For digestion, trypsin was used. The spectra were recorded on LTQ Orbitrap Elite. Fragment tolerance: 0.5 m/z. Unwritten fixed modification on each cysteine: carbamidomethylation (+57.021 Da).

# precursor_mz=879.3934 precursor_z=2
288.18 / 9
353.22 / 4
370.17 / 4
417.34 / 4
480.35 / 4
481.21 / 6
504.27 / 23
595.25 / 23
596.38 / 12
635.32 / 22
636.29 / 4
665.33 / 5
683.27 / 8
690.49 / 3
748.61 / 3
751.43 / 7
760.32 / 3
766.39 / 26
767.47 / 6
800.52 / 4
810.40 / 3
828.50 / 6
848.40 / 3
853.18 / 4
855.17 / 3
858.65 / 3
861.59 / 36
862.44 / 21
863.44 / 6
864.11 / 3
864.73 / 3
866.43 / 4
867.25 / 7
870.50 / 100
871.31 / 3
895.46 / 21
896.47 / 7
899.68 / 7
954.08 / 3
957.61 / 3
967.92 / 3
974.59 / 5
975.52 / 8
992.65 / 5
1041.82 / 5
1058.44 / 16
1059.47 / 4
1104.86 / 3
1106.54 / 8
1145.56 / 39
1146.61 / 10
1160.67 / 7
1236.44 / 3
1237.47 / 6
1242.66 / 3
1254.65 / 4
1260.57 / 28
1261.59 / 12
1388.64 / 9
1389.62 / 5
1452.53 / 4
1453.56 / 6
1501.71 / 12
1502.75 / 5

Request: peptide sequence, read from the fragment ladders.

Precursor neutral mass is 1756.772 Da (m/z 879.3934, charge state 2+).

Reading from the C-terminal end, the y series starts at water plus a proton (19.018):
y2 288.18: +269.16 = a gap (could be L/I + R, in either order)
y3 417.34: +129.16 = E
y4 504.27: +86.93 = S
y5 635.32: +131.05 = M
y6 766.39: +131.07 = M
y7 895.46: +129.07 = E
y8 1058.44: +162.98 = Y
y9 1145.56: +87.12 = S
y10 1260.57: +115.01 = D
y11 1388.64: +128.07 = K/Q
y12 1501.71: +113.07 = L/I
Taking the last y ion from MH+ leaves 256.07 = tentatively K/Q + K/Q

The b ions, taken from the N-terminus, build up from a proton (1.007):
b 370.17: +369.16 = residues not identified by this step
b 863.44: +493.27 = residues not identified by this step
b 1254.65: +391.21 = residues not identified by this step

That gives (256.07 Da)L(K/Q)DSYEMMSE(269.16 Da); these steps do not settle the rest. I and L are not distinguished.

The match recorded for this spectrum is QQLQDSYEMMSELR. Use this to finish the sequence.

256.07 = QQ (calculated 256.117)
269.16 = LR (calculated 269.185)
Whole peptide: calculated 1756.776 Da, measured 1756.772.

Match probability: 99%
Assigned peaks: 288.18 -> y2 +LR, 417.34 -> y3 +E, 504.27 -> y4 +S, 635.32 -> y5 +M, 766.39 -> y6 +M, 895.46 -> y7 +E, 1058.44 -> y8 +Y, 1145.56 -> y9 +S, 1260.57 -> y10 +D, 1388.64 -> y11 +Q, 1501.71 -> y12 +L, 751.43 -> y12++, 370.17 -> b3 +QQL, 863.44 -> b7, 1254.65 -> b10 +EMM, 353.22 -> b3-NH3, 480.35 -> b4-H2O, 481.21 -> b4-NH3, 595.25 -> b5-H2O, 683.27 -> b6-NH3, 974.59 -> b8-H2O, 975.52 -> b8-NH3, 1106.54 -> b9-NH3, 1236.44 -> b10-H2O, 1237.47 -> b10-NH3, 1452.53 -> b12-H2O, 1453.56 -> b12-NH3, 870.50 -> parent-H2O++, 636.29 -> y5 M+1, 767.47 -> y6 M+1, 896.47 -> y7 M+1, 1059.47 -> y8 M+1, 1146.61 -> y9 M+1, 1261.59 -> y10 M+1, 1389.62 -> y11 M+1, 1502.75 -> y12 M+1